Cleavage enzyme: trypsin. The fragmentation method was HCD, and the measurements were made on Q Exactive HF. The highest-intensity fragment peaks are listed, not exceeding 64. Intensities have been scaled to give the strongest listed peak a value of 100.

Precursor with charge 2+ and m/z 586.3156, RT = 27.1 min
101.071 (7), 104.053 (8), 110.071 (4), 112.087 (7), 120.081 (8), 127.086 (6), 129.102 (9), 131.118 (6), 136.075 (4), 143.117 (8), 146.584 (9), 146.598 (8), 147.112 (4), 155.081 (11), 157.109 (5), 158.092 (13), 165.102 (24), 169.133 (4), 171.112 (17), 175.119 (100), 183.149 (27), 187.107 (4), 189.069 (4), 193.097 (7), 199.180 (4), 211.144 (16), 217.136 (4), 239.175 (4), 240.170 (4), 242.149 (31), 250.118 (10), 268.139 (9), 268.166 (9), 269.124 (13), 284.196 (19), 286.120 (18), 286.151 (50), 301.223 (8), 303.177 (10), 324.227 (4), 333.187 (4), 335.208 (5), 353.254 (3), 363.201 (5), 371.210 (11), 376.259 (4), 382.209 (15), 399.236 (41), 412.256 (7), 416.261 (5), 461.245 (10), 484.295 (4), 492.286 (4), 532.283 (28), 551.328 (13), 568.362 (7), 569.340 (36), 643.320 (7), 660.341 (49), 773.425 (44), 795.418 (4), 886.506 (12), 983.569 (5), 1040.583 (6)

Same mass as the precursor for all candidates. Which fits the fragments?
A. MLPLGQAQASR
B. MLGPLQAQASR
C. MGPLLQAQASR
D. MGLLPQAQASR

The answer is C.

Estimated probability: 0.99
Matched peaks: y1 at 175.119, y3 at 333.187, y4 at 461.245, y5 at 532.283, y6 at 660.341, y7 at 773.425, y8 at 886.506, y9 at 983.569, y9(2+) at 492.286, y10 at 1040.583, b2 at 189.069, b3 at 286.120, y1-H2O at 157.109, y1-NH3 at 158.092, y6-NH3 at 643.320, int. GPL at 268.166, int. PLL at 324.227, immonium Q at 101.071, immonium M at 104.053, immonium R-NH3 at 112.087